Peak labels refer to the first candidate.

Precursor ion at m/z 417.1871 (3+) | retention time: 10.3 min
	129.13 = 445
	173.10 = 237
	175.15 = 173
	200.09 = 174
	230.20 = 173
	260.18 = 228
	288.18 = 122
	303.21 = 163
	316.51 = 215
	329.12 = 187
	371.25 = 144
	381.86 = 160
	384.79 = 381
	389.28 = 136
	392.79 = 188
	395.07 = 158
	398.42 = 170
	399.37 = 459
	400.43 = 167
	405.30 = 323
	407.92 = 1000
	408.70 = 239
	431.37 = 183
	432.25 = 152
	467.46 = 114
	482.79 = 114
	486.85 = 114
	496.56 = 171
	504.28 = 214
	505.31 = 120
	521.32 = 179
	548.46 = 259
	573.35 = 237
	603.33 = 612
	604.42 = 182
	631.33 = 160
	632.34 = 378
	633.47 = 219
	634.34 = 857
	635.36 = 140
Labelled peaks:
ion	m/z
y1 +R	175.15
y2 +Q	303.21
y7 2+	431.37
b3 +EQM	389.28
b5 +KD	632.34
a2	230.20
Candidates:
1) EQMKDDAEQR (prob. 0.98)
Mods: none | Calculated mass: 1248.5405 Da | Mass error: -0.8 ppm | Matched intensity: 12% | Bonds covered: 4 of 9 | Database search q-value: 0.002 | Source protein: Trigger factor (tig, A6QHK9) | Position in protein: 347-356 | Taxon: Staphylococcus aureus | Precursor neutral mass: 1248.539 Da | Residues whose order the peaks leave open: E1-M3, K4-D5, D6-E8

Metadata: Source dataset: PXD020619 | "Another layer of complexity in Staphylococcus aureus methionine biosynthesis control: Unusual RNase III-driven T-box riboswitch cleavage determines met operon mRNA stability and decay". Sample origin: Staphylococcus aureus subsp. aureus str. Newman. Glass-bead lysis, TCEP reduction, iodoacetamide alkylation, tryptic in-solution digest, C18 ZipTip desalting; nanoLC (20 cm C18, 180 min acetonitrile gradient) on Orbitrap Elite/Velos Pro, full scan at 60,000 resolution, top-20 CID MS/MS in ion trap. The sample: strain: Newman; material: cells; medium: chemically defined medium without methionine; treatment: methionine addition after methionine deprivation; dose: 10 mM methionine; time: 240 min after methionine addition; method: Orbitrap Elite, label-free. Proteins were proteolysed with trypsin. The peptide ions were fragmented by CID. Fragment m/z values are accurate only to about 0.5.